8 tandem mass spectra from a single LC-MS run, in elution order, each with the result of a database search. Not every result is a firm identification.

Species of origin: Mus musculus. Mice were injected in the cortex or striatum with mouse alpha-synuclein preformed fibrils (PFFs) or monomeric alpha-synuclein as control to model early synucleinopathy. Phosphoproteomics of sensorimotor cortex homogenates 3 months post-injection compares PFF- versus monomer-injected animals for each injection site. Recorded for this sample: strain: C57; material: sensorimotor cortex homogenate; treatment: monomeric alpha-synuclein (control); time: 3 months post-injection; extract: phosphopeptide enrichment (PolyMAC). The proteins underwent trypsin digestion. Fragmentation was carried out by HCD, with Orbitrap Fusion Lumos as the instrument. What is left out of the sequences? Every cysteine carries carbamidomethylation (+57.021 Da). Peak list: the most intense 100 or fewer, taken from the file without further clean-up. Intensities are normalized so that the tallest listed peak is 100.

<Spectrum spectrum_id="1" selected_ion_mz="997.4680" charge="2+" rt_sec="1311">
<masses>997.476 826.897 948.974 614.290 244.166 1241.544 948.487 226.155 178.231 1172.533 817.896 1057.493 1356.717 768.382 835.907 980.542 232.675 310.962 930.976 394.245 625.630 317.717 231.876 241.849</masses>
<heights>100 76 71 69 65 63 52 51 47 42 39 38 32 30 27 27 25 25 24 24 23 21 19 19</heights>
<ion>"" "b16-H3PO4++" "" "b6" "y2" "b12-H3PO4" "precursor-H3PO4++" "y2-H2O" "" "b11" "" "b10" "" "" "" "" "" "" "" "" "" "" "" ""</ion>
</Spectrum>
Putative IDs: {"RSPSADQSLDDS(+79.97)PSKVPK": "75%", "RSPSADQSLDDSPS(+79.97)KVPK": "15%"}
Species: Mus musculus

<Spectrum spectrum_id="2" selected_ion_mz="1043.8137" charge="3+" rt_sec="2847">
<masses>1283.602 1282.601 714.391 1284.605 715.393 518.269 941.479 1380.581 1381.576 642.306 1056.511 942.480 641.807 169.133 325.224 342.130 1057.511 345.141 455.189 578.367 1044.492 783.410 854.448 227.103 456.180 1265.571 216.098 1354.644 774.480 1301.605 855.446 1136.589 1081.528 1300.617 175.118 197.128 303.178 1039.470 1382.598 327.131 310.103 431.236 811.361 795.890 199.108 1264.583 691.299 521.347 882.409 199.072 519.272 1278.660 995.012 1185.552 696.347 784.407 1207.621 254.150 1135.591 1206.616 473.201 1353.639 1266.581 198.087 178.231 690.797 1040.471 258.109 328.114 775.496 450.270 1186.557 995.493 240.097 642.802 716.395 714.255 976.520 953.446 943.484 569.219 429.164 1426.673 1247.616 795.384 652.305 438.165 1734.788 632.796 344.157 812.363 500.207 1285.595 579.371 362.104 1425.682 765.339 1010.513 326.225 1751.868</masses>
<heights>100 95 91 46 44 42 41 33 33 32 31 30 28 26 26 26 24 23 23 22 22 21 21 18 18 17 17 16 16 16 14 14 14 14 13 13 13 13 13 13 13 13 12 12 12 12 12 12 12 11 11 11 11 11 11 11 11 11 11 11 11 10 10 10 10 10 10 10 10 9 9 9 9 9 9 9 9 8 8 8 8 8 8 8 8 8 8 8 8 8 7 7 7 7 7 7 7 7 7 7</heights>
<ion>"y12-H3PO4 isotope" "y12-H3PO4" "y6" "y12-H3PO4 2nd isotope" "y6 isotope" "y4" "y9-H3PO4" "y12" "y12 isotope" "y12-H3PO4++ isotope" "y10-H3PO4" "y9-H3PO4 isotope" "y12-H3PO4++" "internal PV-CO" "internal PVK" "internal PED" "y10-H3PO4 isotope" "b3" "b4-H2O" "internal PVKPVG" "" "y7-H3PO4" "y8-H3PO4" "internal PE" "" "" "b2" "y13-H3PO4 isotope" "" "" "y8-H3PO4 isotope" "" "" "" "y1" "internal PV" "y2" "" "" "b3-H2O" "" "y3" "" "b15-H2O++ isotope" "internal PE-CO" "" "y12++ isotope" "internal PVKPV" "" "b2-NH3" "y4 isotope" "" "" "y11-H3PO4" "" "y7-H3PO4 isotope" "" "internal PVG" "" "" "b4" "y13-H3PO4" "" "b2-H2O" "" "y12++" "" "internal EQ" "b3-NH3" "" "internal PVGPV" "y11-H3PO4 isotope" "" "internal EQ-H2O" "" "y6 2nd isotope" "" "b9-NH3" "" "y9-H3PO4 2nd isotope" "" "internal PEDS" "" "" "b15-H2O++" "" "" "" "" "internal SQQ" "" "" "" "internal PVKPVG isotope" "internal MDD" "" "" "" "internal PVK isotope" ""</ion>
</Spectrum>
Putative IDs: {"QSEQPVKPVGPVMDDAAPEDSAS(+79.97)PVSQQR": "99%"}
Molecular formula: C127H206N37O51PS
Calculated mass: 3128.4122 Da
Matched intensity: 74%

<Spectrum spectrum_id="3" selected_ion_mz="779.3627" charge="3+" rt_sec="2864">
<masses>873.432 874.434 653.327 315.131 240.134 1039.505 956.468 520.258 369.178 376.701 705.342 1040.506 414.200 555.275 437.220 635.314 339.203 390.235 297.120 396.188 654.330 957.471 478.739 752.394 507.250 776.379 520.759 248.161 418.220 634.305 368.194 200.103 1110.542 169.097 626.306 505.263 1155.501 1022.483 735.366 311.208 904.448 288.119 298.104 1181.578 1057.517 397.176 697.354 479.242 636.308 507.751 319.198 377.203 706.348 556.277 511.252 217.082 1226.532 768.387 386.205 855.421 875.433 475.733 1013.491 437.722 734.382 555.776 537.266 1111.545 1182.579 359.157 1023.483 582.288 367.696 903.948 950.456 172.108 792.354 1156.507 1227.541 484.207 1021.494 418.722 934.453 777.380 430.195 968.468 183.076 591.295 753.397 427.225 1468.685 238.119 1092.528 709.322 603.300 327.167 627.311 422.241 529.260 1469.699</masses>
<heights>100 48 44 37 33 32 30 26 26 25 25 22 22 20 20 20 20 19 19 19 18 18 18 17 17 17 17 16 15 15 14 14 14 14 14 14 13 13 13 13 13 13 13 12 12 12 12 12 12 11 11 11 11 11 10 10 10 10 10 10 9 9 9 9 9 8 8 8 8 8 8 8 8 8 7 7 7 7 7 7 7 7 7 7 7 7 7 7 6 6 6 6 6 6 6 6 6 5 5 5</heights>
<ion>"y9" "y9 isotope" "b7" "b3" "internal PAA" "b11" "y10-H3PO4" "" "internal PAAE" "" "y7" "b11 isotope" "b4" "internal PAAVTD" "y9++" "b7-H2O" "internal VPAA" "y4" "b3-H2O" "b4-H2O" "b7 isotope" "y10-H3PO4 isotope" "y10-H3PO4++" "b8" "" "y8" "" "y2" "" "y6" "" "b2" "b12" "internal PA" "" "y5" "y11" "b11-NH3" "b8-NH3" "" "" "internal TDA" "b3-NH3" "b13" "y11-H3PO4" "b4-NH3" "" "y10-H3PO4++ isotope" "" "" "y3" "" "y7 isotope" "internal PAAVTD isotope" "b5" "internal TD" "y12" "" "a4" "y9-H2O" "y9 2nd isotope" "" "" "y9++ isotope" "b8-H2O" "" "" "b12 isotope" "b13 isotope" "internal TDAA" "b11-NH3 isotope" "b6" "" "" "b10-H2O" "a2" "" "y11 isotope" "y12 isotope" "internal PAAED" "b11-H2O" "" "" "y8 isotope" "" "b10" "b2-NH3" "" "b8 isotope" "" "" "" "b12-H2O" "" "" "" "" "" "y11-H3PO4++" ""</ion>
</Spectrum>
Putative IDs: {"QADVPAAVTDAAATT(+79.97)PAAEDAATK": "99%"}
Molecular formula: C94H155N26O41P
Calculated mass: 2335.0581 Da
Matched intensity: 76%
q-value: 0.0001
Species: Mus musculus

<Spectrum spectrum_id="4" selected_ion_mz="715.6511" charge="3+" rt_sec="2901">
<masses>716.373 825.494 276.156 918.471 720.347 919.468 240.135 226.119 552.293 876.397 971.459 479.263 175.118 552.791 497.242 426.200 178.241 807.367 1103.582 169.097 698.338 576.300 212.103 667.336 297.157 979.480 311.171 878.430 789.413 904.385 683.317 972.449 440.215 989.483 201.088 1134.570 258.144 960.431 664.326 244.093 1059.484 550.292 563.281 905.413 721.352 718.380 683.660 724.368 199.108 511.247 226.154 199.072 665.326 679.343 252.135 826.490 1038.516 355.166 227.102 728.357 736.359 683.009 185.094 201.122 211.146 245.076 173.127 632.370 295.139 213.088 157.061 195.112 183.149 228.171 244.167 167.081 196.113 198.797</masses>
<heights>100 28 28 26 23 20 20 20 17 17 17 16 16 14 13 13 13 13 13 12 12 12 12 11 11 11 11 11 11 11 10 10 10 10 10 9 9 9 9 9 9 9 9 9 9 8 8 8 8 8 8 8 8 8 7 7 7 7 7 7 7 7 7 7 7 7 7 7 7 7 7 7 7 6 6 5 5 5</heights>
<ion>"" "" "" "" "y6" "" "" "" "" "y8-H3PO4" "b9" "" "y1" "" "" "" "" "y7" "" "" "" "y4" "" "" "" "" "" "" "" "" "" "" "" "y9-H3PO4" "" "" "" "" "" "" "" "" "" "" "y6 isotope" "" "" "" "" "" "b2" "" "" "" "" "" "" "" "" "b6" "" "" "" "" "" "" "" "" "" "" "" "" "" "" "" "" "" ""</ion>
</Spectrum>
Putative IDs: {"KPPEFEGGESLS(+79.97)SGSLCQR": "90%", "KPPEFEGGESLSS(+79.97)GSLCQR": "5%"}
Molecular formula: C86H138N25O35PS
Calculated mass: 2143.9245 Da
Matched intensity: 14%
Species: Mus musculus

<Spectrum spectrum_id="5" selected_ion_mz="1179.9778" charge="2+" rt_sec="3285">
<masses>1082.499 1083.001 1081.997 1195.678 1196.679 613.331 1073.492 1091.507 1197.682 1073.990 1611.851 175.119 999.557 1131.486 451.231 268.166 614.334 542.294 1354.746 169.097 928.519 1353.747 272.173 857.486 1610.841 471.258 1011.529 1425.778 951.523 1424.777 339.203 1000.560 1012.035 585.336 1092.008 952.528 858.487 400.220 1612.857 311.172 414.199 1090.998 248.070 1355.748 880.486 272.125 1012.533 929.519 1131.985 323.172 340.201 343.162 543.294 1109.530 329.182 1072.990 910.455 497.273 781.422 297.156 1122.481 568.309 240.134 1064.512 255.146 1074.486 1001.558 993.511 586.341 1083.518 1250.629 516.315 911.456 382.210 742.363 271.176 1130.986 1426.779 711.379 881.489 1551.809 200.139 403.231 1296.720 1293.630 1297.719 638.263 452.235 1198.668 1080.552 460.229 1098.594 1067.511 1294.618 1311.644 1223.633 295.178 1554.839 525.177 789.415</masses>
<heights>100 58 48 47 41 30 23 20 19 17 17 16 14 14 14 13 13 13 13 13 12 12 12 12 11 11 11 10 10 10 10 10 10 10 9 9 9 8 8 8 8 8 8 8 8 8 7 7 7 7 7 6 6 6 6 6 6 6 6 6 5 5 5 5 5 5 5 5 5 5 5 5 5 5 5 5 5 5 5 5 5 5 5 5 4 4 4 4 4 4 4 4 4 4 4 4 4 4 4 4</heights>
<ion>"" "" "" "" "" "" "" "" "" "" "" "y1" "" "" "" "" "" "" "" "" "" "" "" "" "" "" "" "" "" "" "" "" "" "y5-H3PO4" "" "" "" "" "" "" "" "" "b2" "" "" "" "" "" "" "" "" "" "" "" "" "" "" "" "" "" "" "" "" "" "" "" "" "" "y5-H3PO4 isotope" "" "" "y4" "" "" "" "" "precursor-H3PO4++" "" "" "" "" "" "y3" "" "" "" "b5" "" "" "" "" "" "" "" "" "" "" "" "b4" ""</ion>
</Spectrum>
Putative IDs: {"SCYNLTNPSDSGRGS(+79.97)S(+79.97)LLDR": "25%", "SCYNLTNPSDS(+79.97)GRGSS(+79.97)LLDR": "25%", "SCYNLTNPS(+79.97)DSGRGSS(+79.97)LLDR": "25%"}

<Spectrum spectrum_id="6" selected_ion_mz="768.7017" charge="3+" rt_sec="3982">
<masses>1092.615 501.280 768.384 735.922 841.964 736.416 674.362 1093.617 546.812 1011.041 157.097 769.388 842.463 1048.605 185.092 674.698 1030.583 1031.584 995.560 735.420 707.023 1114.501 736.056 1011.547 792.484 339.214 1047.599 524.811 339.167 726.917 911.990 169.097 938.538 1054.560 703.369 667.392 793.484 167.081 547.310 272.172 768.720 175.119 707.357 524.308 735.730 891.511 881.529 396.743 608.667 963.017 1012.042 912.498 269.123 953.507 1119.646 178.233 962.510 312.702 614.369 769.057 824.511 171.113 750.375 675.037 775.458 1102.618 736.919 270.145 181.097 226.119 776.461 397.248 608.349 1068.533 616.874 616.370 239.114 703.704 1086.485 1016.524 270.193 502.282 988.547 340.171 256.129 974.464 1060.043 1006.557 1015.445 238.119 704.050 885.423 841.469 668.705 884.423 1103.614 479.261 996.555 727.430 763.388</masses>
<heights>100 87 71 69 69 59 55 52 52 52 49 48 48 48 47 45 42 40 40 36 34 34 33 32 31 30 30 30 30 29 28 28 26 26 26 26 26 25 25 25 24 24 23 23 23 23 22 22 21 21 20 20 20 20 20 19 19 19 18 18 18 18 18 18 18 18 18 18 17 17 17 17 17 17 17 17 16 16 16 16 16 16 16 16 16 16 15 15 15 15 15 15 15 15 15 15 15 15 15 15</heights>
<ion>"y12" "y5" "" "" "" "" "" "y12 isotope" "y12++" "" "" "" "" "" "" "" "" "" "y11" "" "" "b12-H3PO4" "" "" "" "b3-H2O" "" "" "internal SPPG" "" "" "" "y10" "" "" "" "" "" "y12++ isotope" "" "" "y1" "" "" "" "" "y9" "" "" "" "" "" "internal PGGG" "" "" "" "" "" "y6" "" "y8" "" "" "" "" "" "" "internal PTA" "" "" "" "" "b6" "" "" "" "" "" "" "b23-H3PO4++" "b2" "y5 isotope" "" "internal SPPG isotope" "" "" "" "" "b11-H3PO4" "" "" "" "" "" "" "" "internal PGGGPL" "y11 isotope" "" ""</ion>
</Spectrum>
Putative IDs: {"RLSPPGGS(+79.97)GS(+79.97)GVPGGGPLLPTAGR": "40%", "RLS(+79.97)PPGGSGS(+79.97)GVPGGGPLLPTAGR": "30%", "RLS(+79.97)PPGGS(+79.97)GSGVPGGGPLLPTAGR": "30%"}
Species: Mus musculus

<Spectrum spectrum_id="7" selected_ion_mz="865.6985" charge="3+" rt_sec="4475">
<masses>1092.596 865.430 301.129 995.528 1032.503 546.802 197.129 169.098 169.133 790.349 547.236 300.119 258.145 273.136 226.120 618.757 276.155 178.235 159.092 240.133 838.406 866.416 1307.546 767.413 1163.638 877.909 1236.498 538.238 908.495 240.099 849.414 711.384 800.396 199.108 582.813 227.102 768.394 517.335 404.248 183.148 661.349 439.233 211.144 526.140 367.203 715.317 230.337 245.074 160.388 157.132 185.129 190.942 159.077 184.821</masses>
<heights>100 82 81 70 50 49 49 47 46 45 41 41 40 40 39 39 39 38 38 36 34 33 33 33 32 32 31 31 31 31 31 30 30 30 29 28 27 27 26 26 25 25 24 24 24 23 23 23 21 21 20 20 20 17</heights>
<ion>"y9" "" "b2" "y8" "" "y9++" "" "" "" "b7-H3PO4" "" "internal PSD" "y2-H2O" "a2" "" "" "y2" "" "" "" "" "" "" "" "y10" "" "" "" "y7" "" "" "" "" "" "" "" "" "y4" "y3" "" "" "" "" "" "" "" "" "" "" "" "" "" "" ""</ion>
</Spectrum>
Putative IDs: {"HYTVGS(+79.97)YDS(+79.97)FDAPSDYIIKEK": "40%", "HYT(+79.97)VGSYDS(+79.97)FDAPSDYIIKEK": "30%", "HYT(+79.97)VGSY(+79.97)DSFDAPSDYIIKEK": "5%", "HYT(+79.97)VGS(+79.97)YDSFDAPSDYIIKEK": "5%"}
Species: Mus musculus

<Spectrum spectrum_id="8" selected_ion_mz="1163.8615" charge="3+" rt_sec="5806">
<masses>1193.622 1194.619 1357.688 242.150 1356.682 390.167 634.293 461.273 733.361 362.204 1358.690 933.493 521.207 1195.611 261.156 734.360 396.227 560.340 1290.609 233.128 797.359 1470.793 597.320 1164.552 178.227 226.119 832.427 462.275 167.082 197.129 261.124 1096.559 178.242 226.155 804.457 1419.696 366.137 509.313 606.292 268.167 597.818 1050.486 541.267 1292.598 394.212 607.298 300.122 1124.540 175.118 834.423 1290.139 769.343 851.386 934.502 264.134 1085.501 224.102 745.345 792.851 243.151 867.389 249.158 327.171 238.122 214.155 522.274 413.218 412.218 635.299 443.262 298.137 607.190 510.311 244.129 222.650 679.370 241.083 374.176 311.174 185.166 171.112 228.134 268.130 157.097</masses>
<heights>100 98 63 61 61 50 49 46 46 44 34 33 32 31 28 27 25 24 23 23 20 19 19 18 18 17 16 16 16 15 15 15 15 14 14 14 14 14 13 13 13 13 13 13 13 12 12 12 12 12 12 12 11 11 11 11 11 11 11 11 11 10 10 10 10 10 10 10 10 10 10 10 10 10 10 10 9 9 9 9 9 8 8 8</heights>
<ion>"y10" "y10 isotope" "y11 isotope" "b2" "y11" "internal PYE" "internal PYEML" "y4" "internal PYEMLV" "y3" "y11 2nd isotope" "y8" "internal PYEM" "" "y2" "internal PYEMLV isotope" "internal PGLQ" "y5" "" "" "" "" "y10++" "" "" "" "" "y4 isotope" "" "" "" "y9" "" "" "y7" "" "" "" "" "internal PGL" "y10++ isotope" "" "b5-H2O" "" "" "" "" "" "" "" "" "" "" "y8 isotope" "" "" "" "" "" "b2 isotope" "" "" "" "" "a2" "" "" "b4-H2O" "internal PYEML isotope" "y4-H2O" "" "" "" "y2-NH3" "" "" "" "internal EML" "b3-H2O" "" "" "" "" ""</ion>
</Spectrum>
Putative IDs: {"LQSTEFS(+79.97)PSGSEAGS(+79.97)PGLQIYPYEMLVVTNK": "45%", "LQSTEFSPS(+79.97)GSEAGS(+79.97)PGLQIYPYEMLVVTNK": "10%", "LQSTEFS(+79.97)PS(+79.97)GSEAGSPGLQIYPYEMLVVTNK": "5%", "LQSTEFS(+79.97)PSGS(+79.97)EAGSPGLQIYPYEMLVVTNK": "5%"}